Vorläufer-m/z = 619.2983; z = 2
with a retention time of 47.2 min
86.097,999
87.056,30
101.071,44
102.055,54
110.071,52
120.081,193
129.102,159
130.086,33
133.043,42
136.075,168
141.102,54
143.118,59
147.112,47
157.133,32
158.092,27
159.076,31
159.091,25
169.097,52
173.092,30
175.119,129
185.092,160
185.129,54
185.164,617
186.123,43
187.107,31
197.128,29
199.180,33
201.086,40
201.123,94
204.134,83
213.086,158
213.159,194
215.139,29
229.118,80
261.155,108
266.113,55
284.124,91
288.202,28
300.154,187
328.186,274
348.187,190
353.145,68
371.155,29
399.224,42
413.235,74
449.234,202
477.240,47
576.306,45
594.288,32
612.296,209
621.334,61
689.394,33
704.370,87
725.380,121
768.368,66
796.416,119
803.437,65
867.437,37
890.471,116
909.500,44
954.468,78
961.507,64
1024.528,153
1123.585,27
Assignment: DPASVM(ox)FE(cam)LR (prob. 0.75)
What each peak is: 175.119 = y1 +R, 288.202 = y2 +L, 621.334 = y4 +FE(cam), 768.368 = y5 +M(ox), 867.437 = y6 +V, 954.468 = y7 +S, 213.086 = b2 +DP, 284.124 = b3 +A, 371.155 = b4 +S, 158.092 = y1-NH3, 704.370 = y5-CH4SO, 803.437 = y6-CH4SO, 890.471 = y7-CH4SO, 961.507 = y8-CH4SO, 266.113 = b3-H2O, 353.145 = b4-H2O, 185.092 = a2, 86.097 = immonium L/I, 120.081 = immonium F

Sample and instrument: The sample analysed here came from Phaeodactylum tricornutum. Sample details: material: cells. The protease used was trypsin. Instrument used: Q Exactive Plus.